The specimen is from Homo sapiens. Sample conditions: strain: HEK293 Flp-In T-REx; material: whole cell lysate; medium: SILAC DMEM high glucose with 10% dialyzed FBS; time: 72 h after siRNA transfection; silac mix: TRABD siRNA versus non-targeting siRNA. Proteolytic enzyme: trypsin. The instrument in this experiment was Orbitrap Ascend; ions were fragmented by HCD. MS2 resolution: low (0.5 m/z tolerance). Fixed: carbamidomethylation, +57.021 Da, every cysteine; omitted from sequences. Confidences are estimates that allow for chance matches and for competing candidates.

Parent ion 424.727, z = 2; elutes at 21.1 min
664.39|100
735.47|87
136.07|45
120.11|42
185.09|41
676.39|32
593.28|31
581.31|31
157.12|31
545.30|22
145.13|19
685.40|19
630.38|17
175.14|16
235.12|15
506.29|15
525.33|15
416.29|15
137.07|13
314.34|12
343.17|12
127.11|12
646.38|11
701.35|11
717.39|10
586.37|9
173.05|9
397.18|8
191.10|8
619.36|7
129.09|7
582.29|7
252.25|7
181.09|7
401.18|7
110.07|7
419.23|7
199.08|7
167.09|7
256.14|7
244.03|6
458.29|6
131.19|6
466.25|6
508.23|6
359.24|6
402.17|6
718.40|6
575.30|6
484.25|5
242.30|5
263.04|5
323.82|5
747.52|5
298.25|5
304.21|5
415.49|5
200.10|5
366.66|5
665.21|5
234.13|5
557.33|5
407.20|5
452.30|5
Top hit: IAASSSFR[+10.0083]
Assignment confidence: very high
Lower-ranked matches: none
Modifications: a heavy SILAC label on R8
Elemental formula: C30[13C]6H59N7[15N]4O12
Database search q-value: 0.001
Source protein: Endophilin-A2 (SH3GL1, Q99961)
Organism: Homo sapiens
Neutral mass: 847.439 Da
Marked peaks: 120.11 = F immonium; 157.12 = a2+; 185.09 = y1+ or b2+; 256.14 = b3+; 343.17 = b4+; 419.23 = y3+; 506.29 = y4+; 575.30 = y5-H2O+; 593.28 = y5+; 646.38 = b7-H2O+ or y6-H2O+; 664.39 = y6+; 665.21 = y6+ 13C; 717.39 = y7-H2O+; 735.47 = y7+